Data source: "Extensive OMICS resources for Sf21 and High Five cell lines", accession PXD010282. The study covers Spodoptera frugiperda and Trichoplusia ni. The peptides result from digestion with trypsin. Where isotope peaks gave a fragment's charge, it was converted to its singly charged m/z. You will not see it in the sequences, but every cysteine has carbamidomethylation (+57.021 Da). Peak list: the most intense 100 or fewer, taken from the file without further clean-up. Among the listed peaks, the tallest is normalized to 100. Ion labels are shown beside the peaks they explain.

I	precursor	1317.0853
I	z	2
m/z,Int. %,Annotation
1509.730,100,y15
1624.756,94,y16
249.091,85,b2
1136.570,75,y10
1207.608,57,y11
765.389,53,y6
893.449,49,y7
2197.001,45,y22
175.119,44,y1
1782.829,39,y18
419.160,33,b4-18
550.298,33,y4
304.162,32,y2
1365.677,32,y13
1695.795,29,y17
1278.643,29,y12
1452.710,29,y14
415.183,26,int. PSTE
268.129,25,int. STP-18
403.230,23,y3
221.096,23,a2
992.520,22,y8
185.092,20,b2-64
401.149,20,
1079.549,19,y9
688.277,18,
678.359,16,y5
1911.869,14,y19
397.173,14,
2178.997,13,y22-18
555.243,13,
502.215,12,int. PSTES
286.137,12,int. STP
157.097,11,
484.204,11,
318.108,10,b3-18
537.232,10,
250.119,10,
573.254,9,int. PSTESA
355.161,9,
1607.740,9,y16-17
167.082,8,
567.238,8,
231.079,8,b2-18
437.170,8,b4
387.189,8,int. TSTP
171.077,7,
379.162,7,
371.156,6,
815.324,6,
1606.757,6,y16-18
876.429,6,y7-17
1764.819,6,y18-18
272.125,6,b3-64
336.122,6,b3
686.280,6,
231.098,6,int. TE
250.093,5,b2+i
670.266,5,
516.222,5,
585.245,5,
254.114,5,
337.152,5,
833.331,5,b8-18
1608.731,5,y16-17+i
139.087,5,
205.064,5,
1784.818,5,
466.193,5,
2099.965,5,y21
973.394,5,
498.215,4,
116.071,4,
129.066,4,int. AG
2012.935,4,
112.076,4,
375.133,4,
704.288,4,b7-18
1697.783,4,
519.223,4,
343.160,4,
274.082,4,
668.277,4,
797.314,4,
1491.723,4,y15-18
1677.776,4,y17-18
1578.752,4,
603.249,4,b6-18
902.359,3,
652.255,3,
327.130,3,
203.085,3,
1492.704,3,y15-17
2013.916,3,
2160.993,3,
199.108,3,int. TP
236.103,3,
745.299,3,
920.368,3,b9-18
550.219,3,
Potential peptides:
1. M[Oxidation]TSTPSTESAN[Deamidated]GSSAAGSVQSQFVER, probability 99%
Formula: C105H169N31O46S | Calculated monoisotopic mass: 2632.1559 Da | Precursor mass error: +0.1 ppm | Intensity explained: 81% | Backbone bonds with an ion: 23 of 25 | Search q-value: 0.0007 | Residues whose order the peaks leave open: M1-T2, S6-T7